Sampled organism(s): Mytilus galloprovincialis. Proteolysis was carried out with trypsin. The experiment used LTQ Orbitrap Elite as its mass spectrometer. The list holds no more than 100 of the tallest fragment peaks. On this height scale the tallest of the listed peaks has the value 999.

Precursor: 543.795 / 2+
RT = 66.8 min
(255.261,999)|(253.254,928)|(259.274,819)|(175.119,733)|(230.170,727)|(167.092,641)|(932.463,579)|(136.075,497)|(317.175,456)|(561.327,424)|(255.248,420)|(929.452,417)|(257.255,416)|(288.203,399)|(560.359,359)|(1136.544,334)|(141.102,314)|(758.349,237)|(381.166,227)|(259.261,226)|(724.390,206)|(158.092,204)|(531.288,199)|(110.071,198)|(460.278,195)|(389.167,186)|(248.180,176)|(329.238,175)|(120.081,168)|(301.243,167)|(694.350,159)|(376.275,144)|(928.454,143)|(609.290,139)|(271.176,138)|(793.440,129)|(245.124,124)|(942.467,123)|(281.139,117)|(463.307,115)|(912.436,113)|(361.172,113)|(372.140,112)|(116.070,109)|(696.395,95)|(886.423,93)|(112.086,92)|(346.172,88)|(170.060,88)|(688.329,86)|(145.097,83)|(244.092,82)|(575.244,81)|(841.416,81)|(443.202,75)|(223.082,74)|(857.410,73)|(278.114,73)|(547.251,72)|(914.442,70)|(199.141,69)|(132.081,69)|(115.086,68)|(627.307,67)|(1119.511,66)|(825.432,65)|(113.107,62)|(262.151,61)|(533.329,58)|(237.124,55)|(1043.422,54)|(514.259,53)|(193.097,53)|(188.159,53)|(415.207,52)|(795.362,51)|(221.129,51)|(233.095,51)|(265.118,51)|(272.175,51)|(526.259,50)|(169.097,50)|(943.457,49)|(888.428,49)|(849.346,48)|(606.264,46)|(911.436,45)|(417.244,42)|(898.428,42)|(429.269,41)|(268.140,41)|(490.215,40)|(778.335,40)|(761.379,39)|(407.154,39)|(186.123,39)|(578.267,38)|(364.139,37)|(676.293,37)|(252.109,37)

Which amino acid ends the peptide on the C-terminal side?
R, arginine.

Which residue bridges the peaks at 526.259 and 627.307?
Between the peaks lies a gap of 101.048, matching threonine (T), for which the residue mass is 101.048.

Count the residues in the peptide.
7 amino acid residues.

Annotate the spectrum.
m/z 175.119: y1 +R
m/z 262.151: y2 +S
m/z 526.259: y4 +YT
m/z 627.307: y5 +T
m/z 758.349: y6 +M
m/z 329.238: b1 +[+229.1629]-V
m/z 460.278: b2 +M
m/z 561.327: b3 +T
m/z 724.390: b4 +Y
m/z 825.432: b5 +T
m/z 158.092: y1-NH3
m/z 245.124: y2-NH3
m/z 346.172: y3-NH3
m/z 301.243: a1
m/z 533.329: a3
m/z 696.395: a4
m/z 112.086: imm R-NH3
m/z 136.075: imm Y
m/z 230.170: intact tag

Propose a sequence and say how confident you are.
1) [+229.1629]-VMTYTSR, probability 0.99